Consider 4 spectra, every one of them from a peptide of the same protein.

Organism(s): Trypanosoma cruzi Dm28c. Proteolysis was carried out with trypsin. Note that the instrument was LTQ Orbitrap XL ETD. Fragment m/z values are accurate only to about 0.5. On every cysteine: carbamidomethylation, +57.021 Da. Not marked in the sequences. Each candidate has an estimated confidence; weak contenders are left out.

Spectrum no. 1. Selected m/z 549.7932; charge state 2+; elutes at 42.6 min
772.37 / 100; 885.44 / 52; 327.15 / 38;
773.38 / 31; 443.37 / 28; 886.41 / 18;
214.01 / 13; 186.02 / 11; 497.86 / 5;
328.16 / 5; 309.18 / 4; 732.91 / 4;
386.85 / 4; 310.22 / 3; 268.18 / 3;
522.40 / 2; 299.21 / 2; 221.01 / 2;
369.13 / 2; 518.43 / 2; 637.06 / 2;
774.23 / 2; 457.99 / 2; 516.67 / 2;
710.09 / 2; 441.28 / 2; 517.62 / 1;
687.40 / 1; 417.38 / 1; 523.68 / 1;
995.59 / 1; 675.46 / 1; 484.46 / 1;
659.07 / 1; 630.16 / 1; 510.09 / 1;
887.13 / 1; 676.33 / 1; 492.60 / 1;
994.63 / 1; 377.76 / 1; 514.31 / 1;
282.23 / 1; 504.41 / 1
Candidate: NVLPEEIER
Posterior probability: 99%
Lower-ranked matches: none
Fragment assignments:
772.37 y(6)
885.44 y(7)
327.15 b(3)
773.38 y(6) 13C
443.37 y(7)++
886.41 y(7) 13C
214.01 b(2)
186.02 a(2)
309.18 b(3)-H2O
386.85 y(6)++
299.21 a(3)

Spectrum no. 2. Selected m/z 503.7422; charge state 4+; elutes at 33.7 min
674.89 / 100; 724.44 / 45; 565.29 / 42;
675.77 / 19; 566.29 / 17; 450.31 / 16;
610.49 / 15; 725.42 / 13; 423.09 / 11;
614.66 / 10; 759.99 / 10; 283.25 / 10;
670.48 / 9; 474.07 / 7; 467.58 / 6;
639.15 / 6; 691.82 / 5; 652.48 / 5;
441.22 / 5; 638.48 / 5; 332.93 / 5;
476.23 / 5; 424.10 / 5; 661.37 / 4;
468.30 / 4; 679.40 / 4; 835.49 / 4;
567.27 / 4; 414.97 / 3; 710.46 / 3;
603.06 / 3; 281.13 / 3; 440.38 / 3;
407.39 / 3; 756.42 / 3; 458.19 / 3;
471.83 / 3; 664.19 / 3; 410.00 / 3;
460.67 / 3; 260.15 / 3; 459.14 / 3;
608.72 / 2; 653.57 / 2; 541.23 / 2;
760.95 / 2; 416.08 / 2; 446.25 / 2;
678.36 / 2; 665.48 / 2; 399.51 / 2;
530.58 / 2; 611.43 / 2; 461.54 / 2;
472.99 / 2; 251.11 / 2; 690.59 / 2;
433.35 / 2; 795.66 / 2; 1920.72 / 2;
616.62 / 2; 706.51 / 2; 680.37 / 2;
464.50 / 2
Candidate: VADADRHHSDDEVAAYIK
Posterior probability: 99%
Lower-ranked matches: none
Fragment assignments:
674.89 b(12)++
724.44 b(13)++
565.29 y(5)
566.29 y(5) 13C
450.31 b(12)+++
610.49 b(11)++
423.09 y(3)
614.66 y(16)+++
759.99 b(14)++
283.25 y(5)++
638.48 y(17)+++
332.93 y(6)++
476.23 y(4)-H2O
260.15 y(2)

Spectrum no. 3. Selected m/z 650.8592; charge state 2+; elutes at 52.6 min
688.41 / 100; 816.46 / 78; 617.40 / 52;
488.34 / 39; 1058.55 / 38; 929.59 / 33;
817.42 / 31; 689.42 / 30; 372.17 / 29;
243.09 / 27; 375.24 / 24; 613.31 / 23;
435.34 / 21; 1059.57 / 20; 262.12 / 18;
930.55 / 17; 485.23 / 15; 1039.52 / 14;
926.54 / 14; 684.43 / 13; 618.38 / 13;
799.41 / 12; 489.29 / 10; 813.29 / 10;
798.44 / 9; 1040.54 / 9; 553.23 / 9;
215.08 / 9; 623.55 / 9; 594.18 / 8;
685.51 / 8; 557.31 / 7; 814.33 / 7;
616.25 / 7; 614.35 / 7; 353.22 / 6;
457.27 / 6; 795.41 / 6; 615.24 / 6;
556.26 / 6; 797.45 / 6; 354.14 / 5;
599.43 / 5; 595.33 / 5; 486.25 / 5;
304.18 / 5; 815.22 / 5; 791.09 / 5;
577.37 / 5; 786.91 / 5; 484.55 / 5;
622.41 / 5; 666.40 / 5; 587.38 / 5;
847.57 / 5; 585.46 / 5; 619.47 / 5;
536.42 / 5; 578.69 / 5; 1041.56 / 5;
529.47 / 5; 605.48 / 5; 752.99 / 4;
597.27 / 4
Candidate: LEELQAELLSR
Posterior probability: 99%
Lower-ranked matches: none
Fragment assignments:
688.41 y(6)
816.46 y(7)
617.40 y(5)
488.34 y(4)
1058.55 y(9)
929.59 y(8)
817.42 y(7) 13C
689.42 y(6) 13C
372.17 b(3)
243.09 b(2)
375.24 y(3)
613.31 b(5)
1059.57 y(9) 13C
262.12 y(2)
930.55 y(8) 13C
485.23 b(4)
1039.52 b(9)
926.54 b(8)
684.43 b(6)
618.38 y(5) 13C
799.41 y(7)-NH3
489.29 y(4) 13C
813.29 b(7)
798.44 y(7)-H2O
215.08 a(2)
614.35 b(5) 13C
457.27 a(4)
795.41 b(7)-H2O
599.43 y(5)-H2O
486.25 b(4) 13C
666.40 b(6)-H2O

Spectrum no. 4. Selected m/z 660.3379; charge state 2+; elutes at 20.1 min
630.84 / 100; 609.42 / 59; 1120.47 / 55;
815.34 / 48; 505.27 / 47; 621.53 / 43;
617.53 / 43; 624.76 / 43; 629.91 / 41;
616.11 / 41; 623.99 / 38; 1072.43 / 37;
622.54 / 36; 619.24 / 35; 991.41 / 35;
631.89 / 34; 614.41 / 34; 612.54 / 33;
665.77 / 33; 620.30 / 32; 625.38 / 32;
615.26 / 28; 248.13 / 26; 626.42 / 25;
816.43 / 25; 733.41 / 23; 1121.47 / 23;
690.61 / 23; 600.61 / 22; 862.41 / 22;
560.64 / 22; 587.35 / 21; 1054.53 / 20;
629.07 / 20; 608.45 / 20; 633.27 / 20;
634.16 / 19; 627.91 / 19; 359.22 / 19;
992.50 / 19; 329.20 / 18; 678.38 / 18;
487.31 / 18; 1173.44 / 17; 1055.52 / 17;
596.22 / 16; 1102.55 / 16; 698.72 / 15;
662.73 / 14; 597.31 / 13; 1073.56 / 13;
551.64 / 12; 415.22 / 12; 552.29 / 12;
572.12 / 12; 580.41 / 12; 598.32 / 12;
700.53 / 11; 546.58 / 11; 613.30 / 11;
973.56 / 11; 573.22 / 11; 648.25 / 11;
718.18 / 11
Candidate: AKEEELDKETK
Posterior probability: 99%
Lower-ranked matches: none
Fragment assignments:
1120.47 y(9)
815.34 b(7)
505.27 y(4)
624.76 y(10)++
1072.43 b(9)
991.41 y(8)
620.30 y(5)
248.13 y(2)
816.43 b(7) 13C
733.41 y(6)
1121.47 y(9) 13C
862.41 y(7)
587.35 b(5) or b(10)++
1054.53 b(9)-H2O
992.50 y(8) 13C
329.20 b(3)
487.31 y(4)-H2O or y(8)-H2O++
1173.44 b(10)
1055.52 b(9)-H2O 13C
1073.56 b(9) 13C

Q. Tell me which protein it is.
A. Uncharacterized protein (TCDM_01567, V5BYJ2).

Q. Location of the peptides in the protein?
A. LEELQAELLSR (9-19), NVLPEEIER (102-110), VADADRHHSDDEVAAYIK (111-128), AKEEELDKETK (175-185).

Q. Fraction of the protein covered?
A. The sequence coverage is 49 of 333 residues, equal to 15%.